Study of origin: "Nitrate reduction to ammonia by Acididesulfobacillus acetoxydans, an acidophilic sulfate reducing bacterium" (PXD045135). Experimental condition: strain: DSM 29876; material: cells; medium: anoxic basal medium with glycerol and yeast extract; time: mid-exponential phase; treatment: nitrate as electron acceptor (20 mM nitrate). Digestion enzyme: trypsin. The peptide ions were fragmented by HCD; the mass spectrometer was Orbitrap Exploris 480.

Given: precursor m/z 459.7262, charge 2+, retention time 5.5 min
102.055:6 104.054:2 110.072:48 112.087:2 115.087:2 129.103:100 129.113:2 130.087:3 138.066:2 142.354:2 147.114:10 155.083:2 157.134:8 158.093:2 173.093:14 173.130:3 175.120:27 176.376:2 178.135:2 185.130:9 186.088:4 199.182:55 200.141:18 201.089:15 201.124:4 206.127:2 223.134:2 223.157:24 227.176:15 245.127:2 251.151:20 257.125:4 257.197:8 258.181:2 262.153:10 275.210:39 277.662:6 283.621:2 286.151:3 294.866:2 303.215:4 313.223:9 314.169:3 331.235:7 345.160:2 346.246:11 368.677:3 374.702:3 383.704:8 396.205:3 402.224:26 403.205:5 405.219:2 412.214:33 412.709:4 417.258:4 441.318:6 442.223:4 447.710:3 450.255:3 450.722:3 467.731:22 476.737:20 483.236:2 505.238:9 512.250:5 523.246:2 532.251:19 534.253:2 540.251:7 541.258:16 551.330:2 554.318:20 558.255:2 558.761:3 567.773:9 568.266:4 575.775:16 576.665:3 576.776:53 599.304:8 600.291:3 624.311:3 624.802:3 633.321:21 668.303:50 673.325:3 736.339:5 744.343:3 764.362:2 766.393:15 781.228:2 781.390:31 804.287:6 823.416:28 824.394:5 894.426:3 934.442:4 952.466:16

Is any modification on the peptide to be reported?
No.

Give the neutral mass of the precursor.
The m/z less the proton mass (1.00728), all multiplied by 2, is 917.438 Da.

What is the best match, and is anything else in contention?
HLYNESR (almost certain, 99%)

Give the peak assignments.
imm. E (102.055) | imm. H (110.072) | imm. R-NH3 (112.087) | imm. R (129.113) | y1-NH3 (158.093) | y1 (175.120) | a2 (223.157) | y2-NH3 (245.127) | b2 (251.151) | y2 (262.153) | b3-H2O (396.205) | p-H2O++ (450.722) | y4 (505.238) | y5 (668.303) | b6 (744.343) | y6-NH3 (764.362) | y6 (781.390)

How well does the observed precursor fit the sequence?
Expected m/z 459.7250; deviation +2.5 ppm.

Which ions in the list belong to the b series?
b2 and b6.

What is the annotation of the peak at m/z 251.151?
It is b2 at m/z 251.151: the first 2 residues (HL), charge 1+.